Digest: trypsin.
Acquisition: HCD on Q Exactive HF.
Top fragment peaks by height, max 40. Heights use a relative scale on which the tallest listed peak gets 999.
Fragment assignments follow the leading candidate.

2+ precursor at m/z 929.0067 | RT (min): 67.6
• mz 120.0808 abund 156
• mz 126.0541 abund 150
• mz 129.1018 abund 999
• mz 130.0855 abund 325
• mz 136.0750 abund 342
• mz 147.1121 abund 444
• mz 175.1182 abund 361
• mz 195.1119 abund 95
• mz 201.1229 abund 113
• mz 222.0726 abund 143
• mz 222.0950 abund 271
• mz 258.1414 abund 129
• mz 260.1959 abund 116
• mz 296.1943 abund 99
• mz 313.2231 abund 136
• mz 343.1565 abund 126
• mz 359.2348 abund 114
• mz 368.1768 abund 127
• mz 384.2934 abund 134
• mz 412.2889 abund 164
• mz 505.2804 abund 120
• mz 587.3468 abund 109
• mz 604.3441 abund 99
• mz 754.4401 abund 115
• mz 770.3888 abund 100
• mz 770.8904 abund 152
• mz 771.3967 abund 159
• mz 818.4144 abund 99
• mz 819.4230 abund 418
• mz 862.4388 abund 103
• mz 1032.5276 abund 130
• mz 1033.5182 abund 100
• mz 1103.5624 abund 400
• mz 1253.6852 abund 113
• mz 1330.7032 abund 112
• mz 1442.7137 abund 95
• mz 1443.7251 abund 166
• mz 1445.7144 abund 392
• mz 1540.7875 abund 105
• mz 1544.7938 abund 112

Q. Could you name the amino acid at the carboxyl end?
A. Lysine (K)

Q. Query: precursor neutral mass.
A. The expression (m/z − 1.00728) × 2 evaluates to 1855.999 Da.

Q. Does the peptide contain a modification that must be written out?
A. Yes, this peptide has deamidation on N5.

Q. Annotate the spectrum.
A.
129.1018: y1-H2O
130.0855: y1-NH3
147.1121: y1
260.1959: y2
296.1943: b3-NH3
313.2231: b3
384.2934: a4
412.2889: b4
505.2804: y4
604.3441: y5
754.4401: b7
862.4388: y7
1032.5276: y9
1103.5624: y10
1253.6852: b12
1330.7032: y12
1445.7144: y13
1544.7938: y14

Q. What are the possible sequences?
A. {"KLAVN[+0.9840]NIAGIEEVNMIK": 0.95}

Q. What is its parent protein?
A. Transcription factor BTF3 homolog 4 (Btf3l4, Q9CQH7), residues 45 to 61.

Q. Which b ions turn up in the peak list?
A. b3, b4, b7 and b12.